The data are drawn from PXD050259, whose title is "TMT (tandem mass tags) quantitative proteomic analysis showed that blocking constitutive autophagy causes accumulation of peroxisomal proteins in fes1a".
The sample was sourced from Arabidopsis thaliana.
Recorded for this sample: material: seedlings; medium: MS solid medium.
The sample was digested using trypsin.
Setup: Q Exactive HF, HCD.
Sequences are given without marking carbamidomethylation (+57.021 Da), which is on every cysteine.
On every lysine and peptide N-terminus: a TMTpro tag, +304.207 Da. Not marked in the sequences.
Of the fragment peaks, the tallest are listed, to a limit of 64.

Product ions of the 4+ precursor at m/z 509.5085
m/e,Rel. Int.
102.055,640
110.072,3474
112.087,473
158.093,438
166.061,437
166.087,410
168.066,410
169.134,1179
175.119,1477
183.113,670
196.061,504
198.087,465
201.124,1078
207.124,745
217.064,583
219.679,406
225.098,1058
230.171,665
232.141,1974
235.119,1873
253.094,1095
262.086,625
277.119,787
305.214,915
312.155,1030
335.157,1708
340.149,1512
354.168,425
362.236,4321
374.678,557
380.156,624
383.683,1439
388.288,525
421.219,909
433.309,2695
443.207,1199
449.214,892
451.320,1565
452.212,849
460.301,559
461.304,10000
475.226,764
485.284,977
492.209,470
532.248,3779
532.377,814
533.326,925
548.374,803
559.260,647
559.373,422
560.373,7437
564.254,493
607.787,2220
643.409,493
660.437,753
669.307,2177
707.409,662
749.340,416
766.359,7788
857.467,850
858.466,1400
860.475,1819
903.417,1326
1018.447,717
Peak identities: 461.304 is b2, 766.359 is y8, 560.373 is b3, 362.236 is b1, 532.248 is y6, 110.072 is H immonium, 433.309 is a2, 607.787 is y12++, 669.307 is y7, 232.141 is y2, 235.119 is int HP, 335.157 is y7++, 175.119 is y1, 383.683 is y8++, 903.417 is y9, 443.207 is y9-H2O++, 253.094 is int DH, 225.098 is int DH-CO, 312.155 is int PVD, 305.214 is whole tag, 449.214 is int PVDH, 452.212 is y9++, 532.377 is a3, 475.226 is y5, 207.124 is int HP-CO, 1018.447 is y10, 707.409 is b4, 559.260 is y11++, 102.055 is E immonium, 262.086 is int M(ox)N, 374.678 is y8-H2O++, 643.409 is b4-CH4SO, 112.087 is R-NH3 immonium, 158.093 is y1-NH3, 749.340 is y8-NH3
Rank 1: GVVM(ox)NPVDHPHGGGEGR (0.99)
Modifications: oxidation on M4 | Formula: C79[13C]7H136N26[15N]2O27S | Monoisotopic mass: 2034.0026 Da | Precursor mass error: +1.1 ppm | Matched intensity: 75% | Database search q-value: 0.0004